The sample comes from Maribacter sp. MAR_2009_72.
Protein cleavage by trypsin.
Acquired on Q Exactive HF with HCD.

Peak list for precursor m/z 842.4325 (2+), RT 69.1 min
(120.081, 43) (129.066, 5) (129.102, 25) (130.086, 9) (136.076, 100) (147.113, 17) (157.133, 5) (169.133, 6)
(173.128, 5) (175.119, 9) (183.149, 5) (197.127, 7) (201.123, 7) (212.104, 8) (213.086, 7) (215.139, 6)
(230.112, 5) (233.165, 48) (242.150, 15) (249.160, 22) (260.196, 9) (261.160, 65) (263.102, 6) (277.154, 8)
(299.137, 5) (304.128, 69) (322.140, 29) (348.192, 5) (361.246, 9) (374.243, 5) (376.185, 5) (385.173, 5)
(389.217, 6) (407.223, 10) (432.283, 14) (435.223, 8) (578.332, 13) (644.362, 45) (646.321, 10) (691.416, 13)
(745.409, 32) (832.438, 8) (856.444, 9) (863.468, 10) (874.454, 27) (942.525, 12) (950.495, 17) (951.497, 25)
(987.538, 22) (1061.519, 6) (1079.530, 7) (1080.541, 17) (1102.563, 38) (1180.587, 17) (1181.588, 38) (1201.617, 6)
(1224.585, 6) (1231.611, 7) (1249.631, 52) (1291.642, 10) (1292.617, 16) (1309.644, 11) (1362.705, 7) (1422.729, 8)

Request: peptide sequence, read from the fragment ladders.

Since the precursor at m/z 842.4325 has charge 2+, its neutral mass is 1682.850 Da.

We read the y series from the C-terminus, starting from water plus a proton (19.018):
y1 147.113: +128.095 = K
y2 260.196: +113.083 = L/I
y3 361.246: +101.050 = T
y4 432.283: +71.037 = A
y6 644.362: +212.079 = a gap that fits D + P (order open)
y7 745.409: +101.047 = T
y8 874.454: +129.045 = E
y9 987.538: +113.084 = L/I
y10 1102.563: +115.025 = D
y11 1249.631: +147.068 = F
y12 1362.705: +113.074 = L/I
The last y ion falls 321.15 short of MH+, which corresponds to an unresolved gap

b-ion ladder, read starting at the N-terminus, from a single proton (1.007):
b ion 322.140: +321.133 = an unresolved gap
b ion 435.223: +113.083 = L/I

Reading, N- to C-terminus: <321.133>LFDLET<212.079>ATLK (unresolved stretches are given as masses). Mass does not tell L from I, so L stands for either.

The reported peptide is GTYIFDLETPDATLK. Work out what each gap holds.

Gap 321.133 -> GTY (321.132)
Gap 212.079 -> PD (212.080)
Whole peptide: calculated 1682.840 Da, measured 1682.850.

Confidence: 0.90
Peak assignments: y1 +K at 147.11; y2 +L at 260.20; y3 +T at 361.25; y4 +A at 432.28; y6 +PD at 644.36; y7 +T at 745.41; y8 +E at 874.45; y9 +L at 987.54; y10 +D at 1102.56; y11 +F at 1249.63; y12 +I at 1362.71; b3 +GTY at 322.14; b4 +I at 435.22; y1-H2O at 129.10; y1-NH3 at 130.09; y8-H2O at 856.44; y11-H2O at 1231.61; b3-H2O at 304.13; internal TL-H2O at 197.13; internal PD at 213.09; internal TL at 215.14; internal YI-CO at 249.16; internal FD at 263.10; internal YI at 277.15; internal IFD at 376.19; internal TPDA at 385.17; Imm-F at 120.08; Imm-Y at 136.08
Probably mixed in: LFIQTESGDIGNFLK [z=2] - b2 at 261.16; b3 at 374.24; y5 at 578.33; y6 at 691.42; y8 at 863.47; y9 at 950.50; y10 at 1079.53; y11 at 1180.59